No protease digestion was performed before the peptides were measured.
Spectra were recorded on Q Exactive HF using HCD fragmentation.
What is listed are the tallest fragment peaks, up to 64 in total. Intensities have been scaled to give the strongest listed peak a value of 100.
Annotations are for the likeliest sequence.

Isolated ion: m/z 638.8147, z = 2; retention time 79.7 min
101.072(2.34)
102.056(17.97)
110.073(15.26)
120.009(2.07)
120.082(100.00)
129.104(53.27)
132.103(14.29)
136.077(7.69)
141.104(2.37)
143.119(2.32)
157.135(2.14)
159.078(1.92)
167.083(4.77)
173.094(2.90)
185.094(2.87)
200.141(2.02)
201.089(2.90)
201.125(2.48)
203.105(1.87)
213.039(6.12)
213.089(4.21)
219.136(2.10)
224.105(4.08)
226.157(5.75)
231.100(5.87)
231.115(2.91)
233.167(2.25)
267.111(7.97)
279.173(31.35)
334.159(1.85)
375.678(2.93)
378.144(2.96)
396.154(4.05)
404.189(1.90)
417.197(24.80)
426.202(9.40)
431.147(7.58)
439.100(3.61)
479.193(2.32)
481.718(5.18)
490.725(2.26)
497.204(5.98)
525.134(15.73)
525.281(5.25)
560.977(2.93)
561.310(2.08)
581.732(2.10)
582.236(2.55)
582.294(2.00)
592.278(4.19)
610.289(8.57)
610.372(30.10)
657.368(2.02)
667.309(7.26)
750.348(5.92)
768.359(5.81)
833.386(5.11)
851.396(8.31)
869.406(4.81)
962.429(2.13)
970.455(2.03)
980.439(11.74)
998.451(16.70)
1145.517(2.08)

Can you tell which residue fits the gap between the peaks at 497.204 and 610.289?
Between the peaks lies a gap of 113.085, matching leucine or isoleucine (L/I), for which the residue mass is 113.084.

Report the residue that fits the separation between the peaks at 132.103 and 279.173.
A residue mass of 147.068, that of phenylalanine (F), matches the observed gap of 147.070.

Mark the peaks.
132.103 y1; 279.173 y2; 267.111 b2; 396.154 b3; 497.204 b4; 610.289 b5; 667.309 b6; 334.159 b6^2+; 768.359 b7; 869.406 b8; 998.451 b9; 1145.517 b10; 378.144 b3-H2O; 479.193 b4-H2O; 592.278 b5-H2O; 750.348 b7-H2O; 375.678 b7-H2O^2+; 851.396 b8-H2O; 426.202 b8-H2O^2+; 980.439 b9-H2O; 490.725 b9-H2O^2+; 582.294 a5; 970.455 a9; 159.078 internal-GT; 185.094 internal-TT-H2O; 203.105 internal-TT; 213.089 internal-ET-H2O; 231.100 internal-ET; 102.056 E immonium; 110.073 H immonium; 120.082 F immonium

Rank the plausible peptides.
HEETLGTTEFL 0.99

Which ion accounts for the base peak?
The peak at m/z 120.082 is the ion F immonium, which here means the immonium ion of phenylalanine.